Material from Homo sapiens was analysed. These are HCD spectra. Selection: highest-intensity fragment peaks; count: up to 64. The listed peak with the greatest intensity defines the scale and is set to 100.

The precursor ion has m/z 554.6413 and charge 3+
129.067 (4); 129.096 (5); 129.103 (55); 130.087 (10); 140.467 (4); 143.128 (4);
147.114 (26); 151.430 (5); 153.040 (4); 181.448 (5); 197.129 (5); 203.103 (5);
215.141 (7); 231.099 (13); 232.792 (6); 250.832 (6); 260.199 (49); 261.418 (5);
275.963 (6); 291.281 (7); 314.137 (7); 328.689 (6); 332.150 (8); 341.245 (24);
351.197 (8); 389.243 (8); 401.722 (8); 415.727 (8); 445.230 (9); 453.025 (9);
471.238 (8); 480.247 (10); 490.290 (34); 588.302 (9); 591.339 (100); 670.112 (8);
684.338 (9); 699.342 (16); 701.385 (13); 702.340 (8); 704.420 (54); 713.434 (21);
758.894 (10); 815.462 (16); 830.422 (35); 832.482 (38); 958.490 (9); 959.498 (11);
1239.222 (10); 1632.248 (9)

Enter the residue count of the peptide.
The peptide has 14 residues.

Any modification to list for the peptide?
No, none.

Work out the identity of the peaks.
147.114 -> y1, 260.199 -> y2, 389.243 -> y3, 490.290 -> y4, 591.339 -> y5, 704.420 -> y6, 832.482 -> y7, 588.302 -> b5, 701.385 -> b6, 351.197 -> b6^2, 830.422 -> b7, 958.490 -> b8, 129.103 -> y1-H2O, 130.087 -> y1-NH3, 815.462 -> y7-NH3, 758.894 -> y13-NH3^2, 471.238 -> b8-NH3^2, 197.129 -> int. LT-H2O, 203.103 -> int. TT, 215.141 -> int. LT, 231.099 -> int. TE, 314.137 -> int. TTE-H2O, 332.150 -> int. TTE, 445.230 -> int. LTTE

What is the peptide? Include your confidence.
KTKDDLEQLTTEIK, probability 99%

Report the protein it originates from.
Syntaxin-3 (STX3, Q13277), residues 72 to 85.

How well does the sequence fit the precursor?
Theory gives m/z 554.6367; the error is then +8.3 ppm.

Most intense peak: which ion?
The peak at m/z 591.339 belongs to y5, i.e. the last 5 residues (TTEIK), charge 1+.